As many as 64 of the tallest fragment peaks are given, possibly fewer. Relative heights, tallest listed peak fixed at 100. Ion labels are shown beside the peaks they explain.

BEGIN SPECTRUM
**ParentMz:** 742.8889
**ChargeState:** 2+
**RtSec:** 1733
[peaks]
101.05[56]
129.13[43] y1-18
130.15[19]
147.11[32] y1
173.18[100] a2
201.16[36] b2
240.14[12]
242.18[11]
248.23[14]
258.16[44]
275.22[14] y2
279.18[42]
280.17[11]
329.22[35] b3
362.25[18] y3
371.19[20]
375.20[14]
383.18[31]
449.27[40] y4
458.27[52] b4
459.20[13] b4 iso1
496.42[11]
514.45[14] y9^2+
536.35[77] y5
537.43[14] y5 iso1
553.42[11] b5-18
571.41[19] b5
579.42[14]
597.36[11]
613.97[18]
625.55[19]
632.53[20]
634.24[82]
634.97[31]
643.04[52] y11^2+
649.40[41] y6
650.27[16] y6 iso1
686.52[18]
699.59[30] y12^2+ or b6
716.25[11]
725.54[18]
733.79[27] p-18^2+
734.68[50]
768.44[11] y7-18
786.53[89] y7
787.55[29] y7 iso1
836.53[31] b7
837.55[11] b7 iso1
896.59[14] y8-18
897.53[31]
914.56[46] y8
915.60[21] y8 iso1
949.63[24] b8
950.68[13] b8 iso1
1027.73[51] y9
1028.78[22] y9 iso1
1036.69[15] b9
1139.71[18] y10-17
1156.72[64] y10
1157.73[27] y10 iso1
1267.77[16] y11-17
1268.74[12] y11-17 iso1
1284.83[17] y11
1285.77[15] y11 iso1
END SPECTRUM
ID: SLQELQHLSSSQK
Estimated probability: 0.99
Alternatives: nothing close
Formula: C62H105N19O23; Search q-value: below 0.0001; Order not shown by the fragments: S1-L2

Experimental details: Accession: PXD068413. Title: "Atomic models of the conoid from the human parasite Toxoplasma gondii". Organism of origin: Toxoplasma gondii. Proteins were proteolysed with trypsin. Run on Orbitrap Eclipse. The fragment scans are low resolution (about ±0.5 m/z).